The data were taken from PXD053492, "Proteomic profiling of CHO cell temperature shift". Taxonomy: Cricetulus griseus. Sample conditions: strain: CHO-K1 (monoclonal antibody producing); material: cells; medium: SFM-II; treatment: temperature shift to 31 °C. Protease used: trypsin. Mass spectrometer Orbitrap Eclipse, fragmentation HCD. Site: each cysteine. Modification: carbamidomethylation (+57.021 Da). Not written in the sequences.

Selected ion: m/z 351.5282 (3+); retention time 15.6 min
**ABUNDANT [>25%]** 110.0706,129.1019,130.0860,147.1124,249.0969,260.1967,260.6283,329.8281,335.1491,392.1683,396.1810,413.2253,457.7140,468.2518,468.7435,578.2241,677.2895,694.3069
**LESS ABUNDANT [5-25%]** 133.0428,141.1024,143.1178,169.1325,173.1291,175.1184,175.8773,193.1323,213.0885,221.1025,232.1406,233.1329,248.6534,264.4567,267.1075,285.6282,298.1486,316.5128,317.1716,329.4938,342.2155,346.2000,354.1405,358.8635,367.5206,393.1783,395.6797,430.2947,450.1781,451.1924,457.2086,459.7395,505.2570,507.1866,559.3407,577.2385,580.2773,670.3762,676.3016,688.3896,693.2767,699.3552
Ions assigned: y1 (147.1124); y2 (260.1967); y4 (430.2947); y5 (559.3407); y6 (688.3896); y7^2+ (413.2253); b6 (694.3069); y1-H2O (129.1019); y1-NH3 (130.0860); y6-H2O (670.3762); y8-H2O^2+ (468.2518); y8-NH3^2+ (468.7435); b6-H2O (676.3016); b6-NH3 (677.2895); immonium H (110.0706)
Call: VQHEEAVIK
How sure: high, 99%
Theoretical neutral mass: 1051.5662 Da | Precursor error: -3.3 ppm | Share of listed intensity explained: 41% | Cleavages seen: 7 of 8 | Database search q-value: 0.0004 | Order taken from the database: V1-Q2